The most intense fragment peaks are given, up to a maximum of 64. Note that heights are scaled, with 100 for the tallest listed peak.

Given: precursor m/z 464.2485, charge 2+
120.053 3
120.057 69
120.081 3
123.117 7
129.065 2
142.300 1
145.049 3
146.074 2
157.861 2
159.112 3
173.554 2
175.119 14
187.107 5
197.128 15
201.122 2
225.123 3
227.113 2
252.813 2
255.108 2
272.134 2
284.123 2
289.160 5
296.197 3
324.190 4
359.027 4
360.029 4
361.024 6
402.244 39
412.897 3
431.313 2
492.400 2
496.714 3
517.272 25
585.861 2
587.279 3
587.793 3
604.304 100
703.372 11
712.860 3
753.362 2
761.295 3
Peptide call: [Gln->pyro-Glu]-QIVSDLNR
Est. probability: 0.99
Close rivals: none found
PTMs: cyclisation to pyroglutamate on the N-terminus
Share of listed intensity explained: 62%
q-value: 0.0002
Protein: 1,4-alpha-glucan branching enzyme GlgB (glgB, A0A2K8U232)
Protein positions: 603-610
Taxon: Candidatus Thiodictyon
Measured neutral mass: 926.482 Da
Peak annotations:
internal VS-CO 159.11
y(1) 175.12
internal VS 187.11
a(2) 197.13
b(2) 225.12
y(2)-NH3 272.13
y(2) 289.16
a(3) 296.20
b(3) 324.19
y(3) 402.24
y(4) 517.27
y(5)-NH3 587.28
y(5) 604.30
y(6) 703.37

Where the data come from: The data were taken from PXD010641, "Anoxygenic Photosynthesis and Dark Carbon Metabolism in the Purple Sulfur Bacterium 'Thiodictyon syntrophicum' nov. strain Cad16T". The origin of the sample is Candidatus Thiodictyon syntrophicum str. Cad16. Recorded for this sample: strain: Cad16T; genome: GCA_002813775.1; material: cells from in situ dialysis bag culture; medium: autotrophic Pfennig's medium II; setting: Lake Cadagno chemocline, in situ. The digest was prepared with trypsin. Tandem mass spectra were obtained on Q Exactive by means of HCD fragmentation.